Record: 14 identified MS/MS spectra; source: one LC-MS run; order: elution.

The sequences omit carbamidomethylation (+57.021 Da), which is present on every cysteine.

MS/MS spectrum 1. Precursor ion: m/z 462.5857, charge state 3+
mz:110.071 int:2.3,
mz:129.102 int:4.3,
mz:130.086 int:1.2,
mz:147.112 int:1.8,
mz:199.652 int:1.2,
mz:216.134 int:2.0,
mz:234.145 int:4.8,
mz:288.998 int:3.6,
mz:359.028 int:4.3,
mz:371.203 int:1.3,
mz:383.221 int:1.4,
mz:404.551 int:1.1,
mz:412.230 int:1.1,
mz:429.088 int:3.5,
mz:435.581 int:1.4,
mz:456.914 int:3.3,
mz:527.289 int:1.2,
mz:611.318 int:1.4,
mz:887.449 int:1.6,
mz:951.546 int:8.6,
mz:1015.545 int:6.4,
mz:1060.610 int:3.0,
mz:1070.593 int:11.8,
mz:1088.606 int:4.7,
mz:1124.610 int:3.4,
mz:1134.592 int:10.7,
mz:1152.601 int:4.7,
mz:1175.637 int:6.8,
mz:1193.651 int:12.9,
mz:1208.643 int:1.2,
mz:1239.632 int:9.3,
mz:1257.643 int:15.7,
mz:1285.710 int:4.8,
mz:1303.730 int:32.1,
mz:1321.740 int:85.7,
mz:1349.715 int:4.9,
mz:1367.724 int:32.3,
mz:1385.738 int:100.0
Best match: RIRM(ox)ANEKHSK
Probability correct: 90%
Alternative assignments: none
Modified residues: oxidation on M4
Theoretical neutral mass: 1384.7358 Da
Stretches of unproven order: R1-E7
Peak assignments: 110.071 = immonium H; 129.102 = y1-18; 130.086 = y1-17; 147.112 = y1; 216.134 = y2-18; 234.145 = y2; 371.203 = y3; 611.318 = y5-17; 887.449 = b7; 951.546 = b8-64; 1015.545 = b8; 1088.606 = b9-64; 1124.610 = a9; 1134.592 = b9-18; 1152.601 = b9; 1175.637 = b10-64; 1239.632 = b10; 1385.738 = prec

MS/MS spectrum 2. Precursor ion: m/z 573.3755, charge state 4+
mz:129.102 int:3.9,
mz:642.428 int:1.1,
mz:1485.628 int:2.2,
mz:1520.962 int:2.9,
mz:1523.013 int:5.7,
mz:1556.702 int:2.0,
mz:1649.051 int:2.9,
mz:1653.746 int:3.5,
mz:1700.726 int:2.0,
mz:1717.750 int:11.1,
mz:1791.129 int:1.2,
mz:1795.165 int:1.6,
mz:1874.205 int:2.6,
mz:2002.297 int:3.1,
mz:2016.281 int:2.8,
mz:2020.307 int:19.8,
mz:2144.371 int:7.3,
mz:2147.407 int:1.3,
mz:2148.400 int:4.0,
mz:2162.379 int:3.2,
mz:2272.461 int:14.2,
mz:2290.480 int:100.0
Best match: AAKPKSGKPKVTKAKKAAPKKK
Probability correct: 85%
Alternative assignments: none
Modified residues: none
Theoretical neutral mass: 2289.4736 Da
From protein: Histone H1.3 (H1-3, P16402)
Stretches of unproven order: P4-K5, S6-K8, P9-K15, P19-K20
Peak assignments: 129.102 = y1-18; 642.428 = y6; 1520.962 = b15; 1523.013 = y14; 1649.051 = b16; 1791.129 = b18; 1795.165 = y17; 2002.297 = y19-18; 2016.281 = b20; 2020.307 = y19; 2144.371 = b21; 2148.400 = y20; 2290.480 = prec

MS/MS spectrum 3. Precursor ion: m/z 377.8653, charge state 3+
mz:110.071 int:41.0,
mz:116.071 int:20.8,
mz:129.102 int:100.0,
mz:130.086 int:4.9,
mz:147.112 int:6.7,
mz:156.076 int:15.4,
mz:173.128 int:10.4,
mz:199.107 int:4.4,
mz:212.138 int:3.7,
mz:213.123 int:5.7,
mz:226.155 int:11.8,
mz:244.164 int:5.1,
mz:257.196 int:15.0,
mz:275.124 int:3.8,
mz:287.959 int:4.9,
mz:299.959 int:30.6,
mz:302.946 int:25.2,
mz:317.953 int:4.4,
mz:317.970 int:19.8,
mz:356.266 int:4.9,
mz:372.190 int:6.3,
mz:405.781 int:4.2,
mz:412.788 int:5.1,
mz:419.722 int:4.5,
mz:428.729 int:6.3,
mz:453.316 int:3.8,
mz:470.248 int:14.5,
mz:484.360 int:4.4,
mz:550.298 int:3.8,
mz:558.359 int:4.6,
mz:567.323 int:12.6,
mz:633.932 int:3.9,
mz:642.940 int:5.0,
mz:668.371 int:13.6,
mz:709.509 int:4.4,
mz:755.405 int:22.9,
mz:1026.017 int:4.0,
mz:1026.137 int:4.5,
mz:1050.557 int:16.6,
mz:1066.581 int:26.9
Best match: KM(ox)TSTTRYK
Probability correct: 99%
Alternative assignments: none
Modified residues: oxidation on M2
Theoretical neutral mass: 1130.5754 Da
From protein: Pre-mRNA-processing factor 40 homolog A (PRPF40A, O75400)
Stretches of unproven order: K1-M2, T6-Y8
Peak assignments: 129.102 = y1-18; 130.086 = y1-17; 147.112 = y1; 212.138 = b2-64; 372.190 = prec-17(3+); 419.722 = y7-18(2+); 428.729 = y7(2+); 550.298 = y4-17; 567.323 = y4; 668.371 = y5; 755.405 = y6

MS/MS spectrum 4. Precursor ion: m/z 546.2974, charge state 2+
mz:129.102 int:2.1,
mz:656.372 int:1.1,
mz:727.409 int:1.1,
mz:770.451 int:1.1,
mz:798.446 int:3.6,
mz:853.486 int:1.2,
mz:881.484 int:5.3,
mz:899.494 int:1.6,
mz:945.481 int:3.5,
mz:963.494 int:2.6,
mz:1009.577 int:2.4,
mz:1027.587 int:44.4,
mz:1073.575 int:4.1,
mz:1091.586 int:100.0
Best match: RLKEEAAM(ox)K
Probability correct: 90%
Alternative assignments: none
Modified residues: oxidation on M8
Theoretical neutral mass: 1090.5805 Da
From protein: Protein FAM162A (FAM162A, Q96A26)
Stretches of unproven order: R1-E5
Peak assignments: 129.102 = y1-18; 656.372 = b5; 727.409 = b6; 770.451 = a7; 798.446 = b7; 881.484 = b8-64; 945.481 = b8; 1091.586 = prec

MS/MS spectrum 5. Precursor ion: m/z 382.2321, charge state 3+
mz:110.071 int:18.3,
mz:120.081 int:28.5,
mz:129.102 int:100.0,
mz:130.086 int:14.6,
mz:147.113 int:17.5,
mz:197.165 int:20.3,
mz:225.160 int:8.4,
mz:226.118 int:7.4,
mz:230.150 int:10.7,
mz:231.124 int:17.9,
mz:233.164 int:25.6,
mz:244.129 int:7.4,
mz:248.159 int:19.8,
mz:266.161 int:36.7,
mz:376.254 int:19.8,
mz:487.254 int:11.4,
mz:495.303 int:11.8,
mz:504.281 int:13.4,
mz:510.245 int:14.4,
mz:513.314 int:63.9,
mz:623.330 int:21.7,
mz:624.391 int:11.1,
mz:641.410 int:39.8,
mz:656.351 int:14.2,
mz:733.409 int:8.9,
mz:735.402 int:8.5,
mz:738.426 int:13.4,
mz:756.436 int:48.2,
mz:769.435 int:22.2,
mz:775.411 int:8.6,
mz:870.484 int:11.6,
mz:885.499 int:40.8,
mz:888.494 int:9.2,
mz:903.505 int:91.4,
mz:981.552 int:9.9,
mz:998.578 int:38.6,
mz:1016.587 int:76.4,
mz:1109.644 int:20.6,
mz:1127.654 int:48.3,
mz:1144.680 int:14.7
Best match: KLFDKHKTK
Probability correct: 99%
Alternative assignments: none
Modified residues: none
Theoretical neutral mass: 1143.6764 Da
From protein: Diacylglycerol O-acyltransferase 2 (DGAT2, Q96PD7)
Stretches of unproven order: none
Peak assignments: 110.071 = immonium H; 120.081 = immonium F; 129.102 = y1-18; 130.086 = y1-17; 147.113 = y1; 225.160 = b2-17; 230.150 = y2-18; 244.129 = b4-17(2+); 248.159 = y2; 266.161 = internal-KH; 376.254 = y3; 487.254 = b4-17; 495.303 = y4-18; 504.281 = b4; 513.314 = y4; 641.410 = y5; 738.426 = y6-18; 756.436 = y6; 769.435 = b6; 885.499 = y7-18; 903.505 = y7; 981.552 = b8-17; 998.578 = b8; 1016.587 = y8; 1144.680 = prec

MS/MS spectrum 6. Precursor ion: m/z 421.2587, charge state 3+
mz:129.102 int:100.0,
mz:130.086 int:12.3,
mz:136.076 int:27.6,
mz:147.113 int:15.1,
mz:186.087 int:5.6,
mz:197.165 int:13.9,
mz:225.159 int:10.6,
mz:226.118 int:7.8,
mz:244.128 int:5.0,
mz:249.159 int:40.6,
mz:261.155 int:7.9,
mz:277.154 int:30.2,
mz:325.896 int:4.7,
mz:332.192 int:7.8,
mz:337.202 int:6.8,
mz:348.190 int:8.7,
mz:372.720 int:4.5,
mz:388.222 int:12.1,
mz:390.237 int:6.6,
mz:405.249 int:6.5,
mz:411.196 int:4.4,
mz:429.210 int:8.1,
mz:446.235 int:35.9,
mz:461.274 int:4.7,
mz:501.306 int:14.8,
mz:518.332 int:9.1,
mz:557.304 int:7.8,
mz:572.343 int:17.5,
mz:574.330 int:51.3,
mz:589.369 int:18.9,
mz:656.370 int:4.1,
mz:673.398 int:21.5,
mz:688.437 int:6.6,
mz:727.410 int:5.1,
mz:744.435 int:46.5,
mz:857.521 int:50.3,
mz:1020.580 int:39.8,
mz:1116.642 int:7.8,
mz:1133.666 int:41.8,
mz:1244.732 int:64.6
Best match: KLYLAVKNANK
Probability correct: 99%
Alternative assignments: none
Modified residues: none
Theoretical neutral mass: 1260.7554 Da
From protein: Abnormal spindle-like microcephaly-associated protein (ASPM, Q8IZT6)
Stretches of unproven order: none
Peak assignments: 129.102 = y1-18; 130.086 = y1-17; 136.076 = immonium Y; 147.113 = y1; 186.087 = internal-NA; 225.159 = b2-17; 244.128 = y2-17; 249.159 = internal-LY-28; 261.155 = y2; 277.154 = internal-LY; 332.192 = y3; 337.202 = y6(2+); 348.190 = internal-YLA; 372.720 = y7(2+); 388.222 = b3-17; 390.237 = internal-LYL; 405.249 = b3; 429.210 = y4-17; 446.235 = y4; 461.274 = internal-LYLA; 501.306 = b9(2+); 518.332 = b4; 557.304 = y5-17; 572.343 = b5-17; 574.330 = y5; 589.369 = b5; 656.370 = y6-17; 673.398 = y6; 688.437 = b6; 727.410 = y7-17; 744.435 = y7; 857.521 = y8; 1020.580 = y9; 1116.642 = y10-17; 1133.666 = y10

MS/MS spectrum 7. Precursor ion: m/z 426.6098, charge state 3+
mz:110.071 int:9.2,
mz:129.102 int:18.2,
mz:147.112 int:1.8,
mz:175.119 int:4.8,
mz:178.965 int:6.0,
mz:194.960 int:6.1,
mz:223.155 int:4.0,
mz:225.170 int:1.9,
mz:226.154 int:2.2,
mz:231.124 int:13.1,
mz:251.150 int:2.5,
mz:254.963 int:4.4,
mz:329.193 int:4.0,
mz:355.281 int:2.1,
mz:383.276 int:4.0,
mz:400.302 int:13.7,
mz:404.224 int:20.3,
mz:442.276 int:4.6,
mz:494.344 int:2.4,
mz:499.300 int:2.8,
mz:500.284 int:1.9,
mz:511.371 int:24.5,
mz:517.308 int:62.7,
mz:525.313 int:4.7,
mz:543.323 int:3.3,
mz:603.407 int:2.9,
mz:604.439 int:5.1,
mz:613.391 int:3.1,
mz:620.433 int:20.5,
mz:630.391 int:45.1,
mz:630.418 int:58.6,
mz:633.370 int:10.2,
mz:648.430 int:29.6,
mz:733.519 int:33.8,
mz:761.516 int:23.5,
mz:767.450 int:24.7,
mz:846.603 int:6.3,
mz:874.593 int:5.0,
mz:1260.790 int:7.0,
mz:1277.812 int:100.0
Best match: RILKHILTQR
Probability correct: 99%
Alternative assignments: none
Modified residues: none
Theoretical neutral mass: 1276.8092 Da
From protein: DNA polymerase alpha subunit B (POLA2, Q14181)
Stretches of unproven order: R1-L3, T8-Q9
Peak assignments: 110.071 = immonium H; 175.119 = y1; 223.155 = internal-HI-28; 251.150 = internal-HI; 355.281 = a3; 383.276 = b3; 404.224 = y3; 494.344 = b4-17; 499.300 = y4-18; 500.284 = y4-17; 511.371 = b4; 517.308 = y4; 620.433 = a5; 630.391 = y5; 630.418 = b5-18; 648.430 = b5; 733.519 = a6; 761.516 = b6; 767.450 = y6; 846.603 = a7; 874.593 = b7; 1277.812 = prec

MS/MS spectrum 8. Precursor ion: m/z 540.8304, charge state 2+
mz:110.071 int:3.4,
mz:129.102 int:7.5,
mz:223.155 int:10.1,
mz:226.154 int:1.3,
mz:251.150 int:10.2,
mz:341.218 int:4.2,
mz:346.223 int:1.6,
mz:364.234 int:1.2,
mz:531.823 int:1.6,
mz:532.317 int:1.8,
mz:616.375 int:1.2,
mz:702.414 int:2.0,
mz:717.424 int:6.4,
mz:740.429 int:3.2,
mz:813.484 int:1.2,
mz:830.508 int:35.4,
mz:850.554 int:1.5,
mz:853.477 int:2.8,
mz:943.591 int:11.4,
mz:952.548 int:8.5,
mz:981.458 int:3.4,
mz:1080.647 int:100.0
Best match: HILTALREK
Probability correct: 99%
Alternative assignments: none
Modified residues: none
Theoretical neutral mass: 1079.6451 Da
From protein: DNA fragmentation factor subunit alpha (DFFA, O00273)
Stretches of unproven order: A5-K9
Peak assignments: 110.071 = immonium H; 129.102 = y1-18; 223.155 = a2; 251.150 = b2; 346.223 = b3-18; 364.234 = b3; 531.823 = prec-18(2+); 532.317 = prec-17(2+); 616.375 = y5; 717.424 = y6; 813.484 = y7-17; 830.508 = y7; 943.591 = y8; 1080.647 = prec
Likely also present: KVGENVLPPK [z=2] - 341.218 = y3; 740.429 = b7; 853.477 = y8; 952.548 = y9

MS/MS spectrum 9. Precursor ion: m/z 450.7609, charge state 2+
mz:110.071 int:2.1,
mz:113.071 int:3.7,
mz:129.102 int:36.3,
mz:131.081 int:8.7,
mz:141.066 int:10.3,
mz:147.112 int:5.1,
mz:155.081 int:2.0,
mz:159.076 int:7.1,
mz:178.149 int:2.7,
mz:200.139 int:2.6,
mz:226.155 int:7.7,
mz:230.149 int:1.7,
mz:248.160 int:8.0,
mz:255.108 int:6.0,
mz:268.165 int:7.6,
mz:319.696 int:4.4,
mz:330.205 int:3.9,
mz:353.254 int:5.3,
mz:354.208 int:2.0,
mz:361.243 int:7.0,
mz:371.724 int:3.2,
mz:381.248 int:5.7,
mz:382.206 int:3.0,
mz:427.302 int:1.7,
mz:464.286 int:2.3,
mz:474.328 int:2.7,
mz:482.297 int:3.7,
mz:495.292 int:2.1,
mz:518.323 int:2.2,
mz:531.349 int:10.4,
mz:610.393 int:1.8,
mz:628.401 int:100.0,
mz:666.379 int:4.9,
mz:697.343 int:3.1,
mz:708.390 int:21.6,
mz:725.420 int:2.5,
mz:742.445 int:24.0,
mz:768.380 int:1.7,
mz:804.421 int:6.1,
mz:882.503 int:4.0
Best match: GTNPGIITK
Probability correct: 99%
Alternative assignments: none
Modified residues: none
Theoretical neutral mass: 899.5076 Da
From protein: Palmitoyltransferase ZDHHC4 (ZDHHC4, Q9NPG8)
Stretches of unproven order: G1-T2
Peak assignments: 129.102 = y1-18; 131.081 = a2; 141.066 = b2-18; 147.112 = y1; 155.081 = internal-PG; 159.076 = b2; 230.149 = y2-18; 248.160 = y2; 255.108 = b3-18; 268.165 = internal-PGI; 361.243 = y3; 371.724 = y7(2+); 381.248 = internal-PGII; 382.206 = internal-NPGI; 474.328 = y4; 482.297 = internal-PGIIT; 531.349 = y5; 610.393 = y6-18; 628.401 = y6; 725.420 = y7-17; 742.445 = y7

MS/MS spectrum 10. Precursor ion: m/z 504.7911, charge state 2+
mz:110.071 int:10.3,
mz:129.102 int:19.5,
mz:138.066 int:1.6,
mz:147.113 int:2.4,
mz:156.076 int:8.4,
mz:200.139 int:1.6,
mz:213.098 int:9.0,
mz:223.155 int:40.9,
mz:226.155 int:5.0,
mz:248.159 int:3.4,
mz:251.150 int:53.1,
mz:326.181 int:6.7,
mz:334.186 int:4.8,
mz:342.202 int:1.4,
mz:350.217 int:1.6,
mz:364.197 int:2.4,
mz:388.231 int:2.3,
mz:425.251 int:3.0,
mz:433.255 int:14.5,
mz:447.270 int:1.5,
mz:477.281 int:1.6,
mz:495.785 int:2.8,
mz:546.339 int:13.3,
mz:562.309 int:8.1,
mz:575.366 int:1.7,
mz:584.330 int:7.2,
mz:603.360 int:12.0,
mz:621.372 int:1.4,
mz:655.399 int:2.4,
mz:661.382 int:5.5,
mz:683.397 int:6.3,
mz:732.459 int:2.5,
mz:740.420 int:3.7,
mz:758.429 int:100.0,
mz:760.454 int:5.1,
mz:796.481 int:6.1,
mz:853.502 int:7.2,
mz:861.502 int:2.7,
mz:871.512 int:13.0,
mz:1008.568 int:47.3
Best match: HLPVHVIGH
Probability correct: 99%
Alternative assignments: none
Modified residues: none
Theoretical neutral mass: 1007.5665 Da
From protein: Rotatin (RTTN, Q86VV8)
Stretches of unproven order: none
Peak assignments: 110.071 = immonium H; 138.066 = y1-18; 156.076 = y1; 213.098 = y2; 223.155 = a2; 251.150 = b2; 326.181 = y3; 334.186 = internal-PVH; 342.202 = b6(2+); 350.217 = internal-HVI; 425.251 = y4; 433.255 = internal-PVHV; 447.270 = b4; 495.785 = prec-18(2+); 546.339 = internal-PVHVI; 562.309 = y5; 584.330 = b5; 603.360 = internal-PVHVIG; 655.399 = a6; 661.382 = y6; 683.397 = b6; 758.429 = y7; 796.481 = b7; 853.502 = b8; 871.512 = y8; 1008.568 = prec

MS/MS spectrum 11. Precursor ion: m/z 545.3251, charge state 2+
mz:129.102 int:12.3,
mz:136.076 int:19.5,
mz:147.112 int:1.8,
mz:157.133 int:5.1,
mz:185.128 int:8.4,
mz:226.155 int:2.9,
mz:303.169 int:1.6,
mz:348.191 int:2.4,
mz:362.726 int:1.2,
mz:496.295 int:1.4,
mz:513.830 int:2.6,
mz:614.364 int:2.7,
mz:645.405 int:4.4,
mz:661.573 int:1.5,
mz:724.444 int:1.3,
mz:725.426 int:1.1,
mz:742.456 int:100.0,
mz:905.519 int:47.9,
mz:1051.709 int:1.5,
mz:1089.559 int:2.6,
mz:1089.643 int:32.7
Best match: ALYPVGRVSK
Probability correct: 90%
Alternative assignments: none
Modified residues: none
Theoretical neutral mass: 1088.6342 Da
From protein: Histone-lysine N-methyltransferase 2A (KMT2A, Q03164)
Stretches of unproven order: A1-L2, V5-S9
Peak assignments: 129.102 = y1-18; 136.076 = immonium Y; 147.112 = y1; 157.133 = a2; 185.128 = b2; 348.191 = b3; 362.726 = y7-18(2+); 645.405 = y6; 724.444 = y7-18; 725.426 = y7-17; 742.456 = y7; 905.519 = y8; 1089.643 = prec

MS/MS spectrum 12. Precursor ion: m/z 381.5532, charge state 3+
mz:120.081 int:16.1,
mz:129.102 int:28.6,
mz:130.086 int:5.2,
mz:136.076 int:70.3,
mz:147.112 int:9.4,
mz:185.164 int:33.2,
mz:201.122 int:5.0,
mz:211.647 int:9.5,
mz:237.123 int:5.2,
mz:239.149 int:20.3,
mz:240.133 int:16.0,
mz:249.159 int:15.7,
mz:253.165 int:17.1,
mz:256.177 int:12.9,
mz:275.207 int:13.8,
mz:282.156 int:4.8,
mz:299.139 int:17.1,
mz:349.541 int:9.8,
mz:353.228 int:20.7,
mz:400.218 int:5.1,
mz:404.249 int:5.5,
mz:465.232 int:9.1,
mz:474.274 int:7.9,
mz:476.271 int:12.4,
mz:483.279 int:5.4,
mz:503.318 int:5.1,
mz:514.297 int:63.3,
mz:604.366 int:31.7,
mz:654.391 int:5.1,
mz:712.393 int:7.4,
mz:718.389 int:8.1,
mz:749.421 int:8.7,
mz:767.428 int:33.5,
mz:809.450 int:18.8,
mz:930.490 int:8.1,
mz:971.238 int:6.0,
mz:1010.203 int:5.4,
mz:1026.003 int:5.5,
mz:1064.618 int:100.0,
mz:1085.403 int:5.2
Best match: VLYYTVEKK
Probability correct: 99%
Alternative assignments: none
Modified residues: none
Theoretical neutral mass: 1141.6383 Da
From protein: Inositol hexakisphosphate kinase 2 (IP6K2, Q9UHH9)
Stretches of unproven order: V1-L2
Peak assignments: 129.102 = y1-18; 130.086 = y1-17; 136.076 = immonium Y; 147.112 = y1; 185.164 = a2; 275.207 = y2; 404.249 = y3; 503.318 = y4; 604.366 = y5; 749.421 = y6-18; 767.428 = y6; 930.490 = y7

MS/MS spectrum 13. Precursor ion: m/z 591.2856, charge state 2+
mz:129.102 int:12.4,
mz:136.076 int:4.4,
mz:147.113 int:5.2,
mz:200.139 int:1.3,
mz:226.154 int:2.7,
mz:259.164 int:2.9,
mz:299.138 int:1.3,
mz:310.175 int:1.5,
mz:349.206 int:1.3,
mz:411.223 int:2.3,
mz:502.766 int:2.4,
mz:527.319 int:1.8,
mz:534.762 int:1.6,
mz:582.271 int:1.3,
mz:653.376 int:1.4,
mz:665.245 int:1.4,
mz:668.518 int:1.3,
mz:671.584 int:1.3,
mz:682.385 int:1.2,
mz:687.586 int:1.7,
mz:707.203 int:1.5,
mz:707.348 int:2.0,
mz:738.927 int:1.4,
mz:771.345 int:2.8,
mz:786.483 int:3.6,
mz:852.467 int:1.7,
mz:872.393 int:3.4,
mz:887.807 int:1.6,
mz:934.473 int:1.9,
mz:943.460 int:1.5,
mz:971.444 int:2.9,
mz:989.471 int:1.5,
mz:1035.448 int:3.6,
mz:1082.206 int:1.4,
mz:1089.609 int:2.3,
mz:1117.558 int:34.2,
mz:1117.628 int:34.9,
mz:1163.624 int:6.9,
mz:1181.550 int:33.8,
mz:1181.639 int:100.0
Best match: (pyro)-QM(ox)AGLRDTYK
Probability correct: 90%
Alternative assignments: none
Modified residues: cyclisation to pyroglutamate on the N-terminus and oxidation on M2
Theoretical neutral mass: 1180.5547 Da
From protein: Kinetochore protein Spc25 (SPC25, Q9HBM1)
Stretches of unproven order: Q1-D7
Peak assignments: 129.102 = y1-18; 136.076 = immonium Y; 147.113 = y1; 310.175 = y2; 411.223 = y3; 707.348 = b7-64; 771.345 = b7; 872.393 = b8; 1035.448 = b9

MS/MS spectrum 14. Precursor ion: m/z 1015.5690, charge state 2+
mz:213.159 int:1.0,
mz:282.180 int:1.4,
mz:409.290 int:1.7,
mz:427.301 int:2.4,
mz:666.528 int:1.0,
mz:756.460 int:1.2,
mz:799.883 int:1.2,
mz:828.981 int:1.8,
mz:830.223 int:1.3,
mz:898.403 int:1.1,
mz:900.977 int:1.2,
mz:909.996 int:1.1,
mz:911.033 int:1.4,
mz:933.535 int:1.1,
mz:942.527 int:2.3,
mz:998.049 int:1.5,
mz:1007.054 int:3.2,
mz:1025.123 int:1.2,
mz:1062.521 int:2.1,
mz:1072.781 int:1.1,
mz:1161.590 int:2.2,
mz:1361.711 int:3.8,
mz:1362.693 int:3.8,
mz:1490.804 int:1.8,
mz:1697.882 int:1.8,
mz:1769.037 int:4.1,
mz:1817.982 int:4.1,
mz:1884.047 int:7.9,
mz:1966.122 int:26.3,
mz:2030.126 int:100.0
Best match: LVSIQKSIVSRSPIM(ox)IDQ
Probability correct: 90%
Alternative assignments: none
Modified residues: oxidation on M15
Theoretical neutral mass: 2029.1242 Da
From protein: Fibrous sheath-interacting protein 2 (FSIP2, Q5CZC0)
Stretches of unproven order: L1-V2, S3-K6, S10-I16
Peak assignments: 213.159 = b2; 282.180 = b3-18; 756.460 = b7; 900.977 = y16-17(2+); 933.535 = b17-18(2+); 942.527 = b17(2+); 1007.054 = prec-17(2+); 1062.521 = y9; 1161.590 = y10; 1361.711 = y12; 1769.037 = b16; 1817.982 = y16; 1884.047 = b17; 2030.126 = prec

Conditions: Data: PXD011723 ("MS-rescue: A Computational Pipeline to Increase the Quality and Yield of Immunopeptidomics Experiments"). The biological source of the sample is Homo sapiens. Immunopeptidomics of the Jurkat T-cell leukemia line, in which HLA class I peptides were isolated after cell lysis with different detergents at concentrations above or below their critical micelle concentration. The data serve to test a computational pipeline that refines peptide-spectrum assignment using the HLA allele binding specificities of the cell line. No enzymatic digestion preceded the measurement of these peptides. Spectra were acquired on Orbitrap Fusion Lumos.